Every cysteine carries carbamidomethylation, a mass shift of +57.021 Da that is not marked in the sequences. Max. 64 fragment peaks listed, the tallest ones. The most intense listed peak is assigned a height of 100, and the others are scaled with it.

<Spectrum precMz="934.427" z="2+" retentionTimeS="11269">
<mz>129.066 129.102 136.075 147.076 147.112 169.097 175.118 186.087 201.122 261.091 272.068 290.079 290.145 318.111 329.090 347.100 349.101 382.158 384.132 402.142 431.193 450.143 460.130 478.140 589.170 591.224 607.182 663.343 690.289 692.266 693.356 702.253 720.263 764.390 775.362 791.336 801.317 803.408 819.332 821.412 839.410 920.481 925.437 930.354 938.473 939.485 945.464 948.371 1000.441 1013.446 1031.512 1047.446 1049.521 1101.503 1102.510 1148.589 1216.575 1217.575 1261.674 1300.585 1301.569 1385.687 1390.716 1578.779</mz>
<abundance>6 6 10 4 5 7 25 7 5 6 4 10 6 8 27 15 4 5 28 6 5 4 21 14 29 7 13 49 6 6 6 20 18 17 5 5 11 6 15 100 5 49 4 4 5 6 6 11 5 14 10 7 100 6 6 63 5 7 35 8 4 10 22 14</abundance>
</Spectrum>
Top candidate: ECGMELVEVGTPYLDR - 99%
Modified residues: only the fixed ones
Formula: C79H126N20O28S2
Monoisotopic mass: 1866.8492 Da
Explained intensity: 79%
Bonds covered: 12 of 15
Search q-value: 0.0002
Neutral mass: 1866.839 Da
Stretches of unproven order: E1-C2, P12-L14
Assignments: 821.41 (y7) | 1049.52 (y9) | 1148.59 (y10) | 663.34 (y5) | 920.48 (y8) | 1261.67 (y11) | 589.17 (b5-H2O) | 329.09 (b3-H2O) | 175.12 (y1) | 1390.72 (y12) | 460.13 (b4-H2O) | 702.25 (b6-H2O) | 720.26 (b6) | 764.39 (y6) | 347.10 (b3) | 819.33 (b7) | 478.14 (b4) | 1578.78 (y14) | 607.18 (b5) | 948.37 (b8) | 801.32 (b7-H2O) | 136.08 (imm Y) | 290.08 (b2) | 1031.51 (y9-H2O) | 318.11 (internal GME) | 1047.45 (b9) | 290.15 (y2) | 261.09 (internal ME) | 803.41 (y7-H2O) | 791.34 (a7) | 431.19 (internal GMEL) | 272.07 (b2-H2O) | 349.10 (internal CGM) | 450.14 (a4)

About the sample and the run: The sample: organism: Synechococcus; treatment: cyanophage infection. Proteins were proteolysed with trypsin. The spectra come from Q Exactive, and fragmentation was by HCD.